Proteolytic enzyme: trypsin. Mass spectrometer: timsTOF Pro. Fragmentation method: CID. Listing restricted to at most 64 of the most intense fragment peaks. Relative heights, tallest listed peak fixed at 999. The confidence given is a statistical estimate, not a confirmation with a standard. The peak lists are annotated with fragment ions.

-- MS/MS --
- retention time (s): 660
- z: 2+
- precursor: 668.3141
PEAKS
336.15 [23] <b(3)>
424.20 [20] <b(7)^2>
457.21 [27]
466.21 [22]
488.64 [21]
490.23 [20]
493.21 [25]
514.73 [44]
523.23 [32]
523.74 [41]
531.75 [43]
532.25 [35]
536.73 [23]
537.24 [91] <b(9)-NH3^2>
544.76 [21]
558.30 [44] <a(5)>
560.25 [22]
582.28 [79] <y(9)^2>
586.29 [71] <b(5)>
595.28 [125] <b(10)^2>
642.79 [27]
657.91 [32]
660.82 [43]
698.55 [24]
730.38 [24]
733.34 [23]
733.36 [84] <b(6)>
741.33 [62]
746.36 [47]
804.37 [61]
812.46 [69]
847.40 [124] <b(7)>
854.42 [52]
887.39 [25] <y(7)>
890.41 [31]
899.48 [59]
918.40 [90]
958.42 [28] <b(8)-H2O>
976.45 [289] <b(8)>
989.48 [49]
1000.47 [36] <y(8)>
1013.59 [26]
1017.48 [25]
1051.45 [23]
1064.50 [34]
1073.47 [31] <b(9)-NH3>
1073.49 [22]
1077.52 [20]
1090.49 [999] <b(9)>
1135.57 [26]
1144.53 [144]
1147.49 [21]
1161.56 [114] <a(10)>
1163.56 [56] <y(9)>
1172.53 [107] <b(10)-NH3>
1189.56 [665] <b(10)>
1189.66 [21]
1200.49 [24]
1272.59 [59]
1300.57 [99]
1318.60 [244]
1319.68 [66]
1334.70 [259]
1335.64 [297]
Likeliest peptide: TAYLHFNENVQ
Probability: 0.99
Modifications: none; Calculated mass: 1334.6255 Da; Error: -8.9 ppm; Intensity explained: 55%; Peptide ends: one end was not made by the enzyme; Stretches of unproven order: T1-A2